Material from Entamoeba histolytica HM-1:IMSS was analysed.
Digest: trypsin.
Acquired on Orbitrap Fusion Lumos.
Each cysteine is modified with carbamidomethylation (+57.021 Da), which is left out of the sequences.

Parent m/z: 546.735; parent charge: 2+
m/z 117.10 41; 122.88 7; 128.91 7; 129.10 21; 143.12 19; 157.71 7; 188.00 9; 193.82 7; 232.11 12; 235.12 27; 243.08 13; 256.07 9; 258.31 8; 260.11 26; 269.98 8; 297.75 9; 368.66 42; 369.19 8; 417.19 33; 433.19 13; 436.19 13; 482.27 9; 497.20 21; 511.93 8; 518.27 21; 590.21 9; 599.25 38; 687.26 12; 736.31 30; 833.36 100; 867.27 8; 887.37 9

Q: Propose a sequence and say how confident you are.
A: VCPHYCEK
Chance of being right: 99%
Next best: -

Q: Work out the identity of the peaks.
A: 833.36: y(6); 368.66: y(5)++; 599.25: y(4); 417.19: y(6)++; 736.31: y(5); 235.12: internal PH; 260.11: b(2); 129.10: y(1)-H2O; 497.20: y(7)++; 436.19: y(3); 232.11: a(2); 687.26: internal PHYCE

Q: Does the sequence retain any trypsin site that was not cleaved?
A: The peptide contains none.

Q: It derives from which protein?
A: Glutamate synthase beta subunit, putative (EHI_110520, C4LUA1), residues 90 to 97.

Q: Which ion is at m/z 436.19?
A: It is y(3) at m/z 436.19: the last 3 residues (CEK), charge 1+.

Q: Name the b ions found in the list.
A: b2.